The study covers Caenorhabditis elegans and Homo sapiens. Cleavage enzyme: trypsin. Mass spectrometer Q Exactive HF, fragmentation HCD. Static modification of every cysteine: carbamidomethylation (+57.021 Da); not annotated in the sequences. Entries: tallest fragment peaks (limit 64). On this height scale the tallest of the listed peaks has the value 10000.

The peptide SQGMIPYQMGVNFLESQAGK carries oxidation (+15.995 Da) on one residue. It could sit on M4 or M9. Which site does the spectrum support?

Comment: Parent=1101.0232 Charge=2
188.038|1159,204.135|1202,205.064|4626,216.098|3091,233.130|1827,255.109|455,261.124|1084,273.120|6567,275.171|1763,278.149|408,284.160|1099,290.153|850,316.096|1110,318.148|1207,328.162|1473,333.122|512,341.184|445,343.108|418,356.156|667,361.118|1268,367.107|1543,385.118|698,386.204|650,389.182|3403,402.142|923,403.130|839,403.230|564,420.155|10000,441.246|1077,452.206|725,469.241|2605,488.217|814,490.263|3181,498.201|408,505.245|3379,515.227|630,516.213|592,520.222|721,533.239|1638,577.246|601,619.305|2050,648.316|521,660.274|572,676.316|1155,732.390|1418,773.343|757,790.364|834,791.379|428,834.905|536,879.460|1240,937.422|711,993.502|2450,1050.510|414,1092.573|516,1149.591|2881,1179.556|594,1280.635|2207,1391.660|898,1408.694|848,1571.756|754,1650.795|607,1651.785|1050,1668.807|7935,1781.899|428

The peptide is SQGM(ox)IPYQMGVNFLESQAGK; the site is M4. Localization to M4 is in line with b(4) at 420.155, y(12) at 1280.635 and y(15) at 1668.807; localization to M9 is not.

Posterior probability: 99%
Fragment assignments: 204.135 -> y(2) | 275.171 -> y(3) | 403.230 -> y(4) | 490.263 -> y(5) | 619.305 -> y(6) | 732.390 -> y(7) | 879.460 -> y(8) | 993.502 -> y(9) | 1092.573 -> y(10) | 1149.591 -> y(11) | 1280.635 -> y(12) | 1408.694 -> y(13) | 1571.756 -> y(14) | 1668.807 -> y(15) | 834.905 -> y(15)++ | 1781.899 -> y(16) | 216.098 -> b(2) | 273.120 -> b(3) | 420.155 -> b(4) | 533.239 -> b(5) | 386.204 -> y(4)-NH3 | 1391.660 -> y(13)-NH3 | 1650.795 -> y(15)-H2O | 1651.785 -> y(15)-NH3 | 255.109 -> b(3)-H2O | 356.156 -> b(4)-CH4SO | 402.142 -> b(4)-H2O | 403.130 -> b(4)-NH3 | 469.241 -> b(5)-CH4SO | 515.227 -> b(5)-H2O | 516.213 -> b(5)-NH3 | 505.245 -> a(5) | 205.064 -> int(GM(ox)) | 233.130 -> int(PY-CO) | 261.124 -> int(PY) | 318.148 -> int(GM(ox)I) | 333.122 -> int(QGM(ox)) | 389.182 -> int(PYQ) | 520.222 -> int(PYQM) | 577.246 -> int(PYQMG) | 676.316 -> int(PYQMGV)